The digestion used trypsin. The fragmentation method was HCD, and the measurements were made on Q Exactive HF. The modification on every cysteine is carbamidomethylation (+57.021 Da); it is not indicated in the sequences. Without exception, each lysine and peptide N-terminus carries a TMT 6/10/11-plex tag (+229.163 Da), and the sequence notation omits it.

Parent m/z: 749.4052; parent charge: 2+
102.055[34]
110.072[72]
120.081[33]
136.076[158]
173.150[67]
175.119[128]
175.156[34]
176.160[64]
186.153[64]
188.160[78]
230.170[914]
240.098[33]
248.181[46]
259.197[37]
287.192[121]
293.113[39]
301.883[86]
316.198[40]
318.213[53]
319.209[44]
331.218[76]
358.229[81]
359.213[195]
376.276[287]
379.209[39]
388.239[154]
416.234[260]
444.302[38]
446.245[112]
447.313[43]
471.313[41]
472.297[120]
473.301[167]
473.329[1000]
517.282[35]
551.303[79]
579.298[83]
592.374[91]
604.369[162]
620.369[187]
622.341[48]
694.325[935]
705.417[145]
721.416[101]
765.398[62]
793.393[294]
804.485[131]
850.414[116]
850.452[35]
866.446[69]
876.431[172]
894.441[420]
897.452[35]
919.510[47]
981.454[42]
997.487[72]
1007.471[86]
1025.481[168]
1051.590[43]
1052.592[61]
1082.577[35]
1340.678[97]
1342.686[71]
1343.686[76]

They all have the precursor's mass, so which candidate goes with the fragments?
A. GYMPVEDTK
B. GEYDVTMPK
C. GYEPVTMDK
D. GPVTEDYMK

GEYDVTMPK, labeled B. b and y ion matches: 2 for A, 14 for B, 5 for C and 2 for D.

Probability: 0.99
What each peak is:
473.33	y2
694.33	b4
230.17	tag ion
894.44	b6
793.39	b5
376.28	y1
416.23	b2
876.43	b6-18
1025.48	b7
604.37	y3
136.08	Imm-Y
388.24	a2
705.42	y4
804.49	y5
287.19	b1
1007.47	b7-18
579.30	b3
551.30	a3
997.49	a7
866.45	a6
765.40	a5
919.51	y6
293.11	int EY
259.20	a1
1082.58	y7
102.06	Imm-E